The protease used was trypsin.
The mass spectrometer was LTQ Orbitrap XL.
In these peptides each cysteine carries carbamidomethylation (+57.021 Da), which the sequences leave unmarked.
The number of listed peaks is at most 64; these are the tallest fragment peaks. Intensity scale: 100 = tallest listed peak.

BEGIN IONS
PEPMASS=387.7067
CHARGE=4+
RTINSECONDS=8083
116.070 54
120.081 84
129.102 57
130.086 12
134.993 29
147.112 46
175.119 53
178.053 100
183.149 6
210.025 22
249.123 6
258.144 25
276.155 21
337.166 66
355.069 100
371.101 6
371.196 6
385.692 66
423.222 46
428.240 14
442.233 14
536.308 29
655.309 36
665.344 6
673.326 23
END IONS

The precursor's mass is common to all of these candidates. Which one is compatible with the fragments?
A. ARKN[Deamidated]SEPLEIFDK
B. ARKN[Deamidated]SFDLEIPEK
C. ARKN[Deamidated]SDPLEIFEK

C
Per candidate, the matched b and y ions number 1 for A, 2 for B and 9 for C.

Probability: 95%
Peak identities:
| m/z | ion |
|---|---|
| 120.081 | immonium F |
| 129.102 | y1-H2O |
| 130.086 | y1-NH3 |
| 147.112 | y1 |
| 258.144 | y2-H2O |
| 276.155 | y2 |
| 337.166 | b6++ |
| 385.692 | b7++ |
| 423.222 | y3 |
| 442.233 | b8++ |
| 536.308 | y4 |
| 655.309 | b6-H2O |
| 665.344 | y5 |
| 673.326 | b6 |